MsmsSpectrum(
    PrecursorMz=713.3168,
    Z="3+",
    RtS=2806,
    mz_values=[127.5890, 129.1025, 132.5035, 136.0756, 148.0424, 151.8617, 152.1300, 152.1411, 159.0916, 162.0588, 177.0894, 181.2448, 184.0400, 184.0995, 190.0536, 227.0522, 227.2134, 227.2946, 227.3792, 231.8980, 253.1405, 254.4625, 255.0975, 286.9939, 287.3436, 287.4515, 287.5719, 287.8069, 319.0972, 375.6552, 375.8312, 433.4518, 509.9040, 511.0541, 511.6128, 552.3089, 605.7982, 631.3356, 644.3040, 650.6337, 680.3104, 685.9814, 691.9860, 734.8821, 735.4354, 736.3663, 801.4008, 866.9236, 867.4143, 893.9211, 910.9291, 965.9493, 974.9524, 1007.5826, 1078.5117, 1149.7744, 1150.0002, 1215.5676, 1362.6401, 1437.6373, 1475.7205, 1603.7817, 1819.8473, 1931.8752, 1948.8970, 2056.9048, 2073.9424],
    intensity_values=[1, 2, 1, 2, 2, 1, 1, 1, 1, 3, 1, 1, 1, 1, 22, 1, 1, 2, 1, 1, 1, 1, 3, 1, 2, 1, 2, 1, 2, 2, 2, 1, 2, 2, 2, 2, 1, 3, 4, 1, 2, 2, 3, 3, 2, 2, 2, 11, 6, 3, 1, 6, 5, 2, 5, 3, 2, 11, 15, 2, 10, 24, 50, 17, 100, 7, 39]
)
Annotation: 1078.5117 y8 | 1215.5676 y9 +H | 1362.6401 y10 +F | 1475.7205 y11 +L | 1603.7817 y12 +Q | 1819.8473 y14 +SE | 1948.8970 y15 +E | 974.9524 y15^2+ | 190.0536 b1 +(+42.01)-M(+15.99) | 319.0972 b2 +E | 1931.8752 y15-NH3 | 965.9493 y15-H2O^2+ | 255.0975 b2-CH4SO | 162.0588 a1 | 691.9860 parent-CH4SO^3+ | 136.0756 immonium Y
Suggested sequence: (+42.01)-M(+15.99)ESEQLFHRGYYRNSY
How sure: 99%
Calculated monoisotopic mass: 2136.9323 Da; Error: -1.8 ppm; Intensity explained: 66%; Backbone bonds with an ion: 7 of 15; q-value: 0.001; From protein: H(+)/Cl(-) exchange transporter 3 (CLCN3, P51790); Residues: 1-16; Protein's organism: Homo sapiens; Measured neutral mass: 2136.929 Da

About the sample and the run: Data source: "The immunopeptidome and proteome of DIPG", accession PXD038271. The sample originates from Homo sapiens. Cell pellets lysed in IGEPAL buffer; serial immunoaffinity capture (BB7.2 then W6/32); acid elution, 5 kDa filter, C18 desalting, iRT spike; nanoLC-MS/MS on Q Exactive Plus, DDA, HCD. Conditions of this sample: strain: SU-DIPG35; material: cultured cells; health: diffuse intrinsic pontine glioma; medium: tumor stem medium; extract: HLA-A2 peptide pull-down (BB7.2); method: Q Exactive Plus, nanoLC-MS/MS DDA. Keep in mind that nobody digested this sample with a protease before measuring it.